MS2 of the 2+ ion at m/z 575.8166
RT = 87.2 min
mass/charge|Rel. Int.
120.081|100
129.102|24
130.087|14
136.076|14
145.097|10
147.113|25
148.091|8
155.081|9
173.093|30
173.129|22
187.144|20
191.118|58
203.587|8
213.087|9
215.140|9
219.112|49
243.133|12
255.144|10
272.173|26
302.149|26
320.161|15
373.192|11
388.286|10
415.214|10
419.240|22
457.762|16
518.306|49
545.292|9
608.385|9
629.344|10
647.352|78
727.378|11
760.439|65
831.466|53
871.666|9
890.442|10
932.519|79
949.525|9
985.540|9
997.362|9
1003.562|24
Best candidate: FATALEVFPR
Match confidence: secure, 99%
Molecular formula: C55H83N13O14; Precursor mass error: +0.3 ppm; Explained intensity: 77%; Cleavages seen: 8 of 9; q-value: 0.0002; Precursor neutral mass: 1149.619 Da; Residues whose order the peaks leave open: P9-R10
Peak identities:
immonium F: 120.081
int AT-28: 145.097
int AT-18: 155.081
int AT: 173.093
a2: 191.118
int LE-28: 215.140
b2: 219.112
int LE: 243.133
y2-17: 255.144
y2: 272.173
b3-18: 302.149
b3: 320.161
b4-18: 373.192
y3: 419.240
y8-18^2: 457.762
y4: 518.306
y5-18: 629.344
y5: 647.352
y6: 760.439
y7: 831.466
y8: 932.519
y9-18: 985.540
y9: 1003.562

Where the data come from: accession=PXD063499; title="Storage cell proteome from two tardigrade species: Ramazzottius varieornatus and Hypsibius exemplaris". Organisms in this study: Ramazzottius varieornatus and Hypsibius exemplaris. Sample conditions: material: storage cells; treatment: starved 48 h. Enzymatic digestion was performed using trypsin. Setup: Orbitrap Exploris 480, HCD.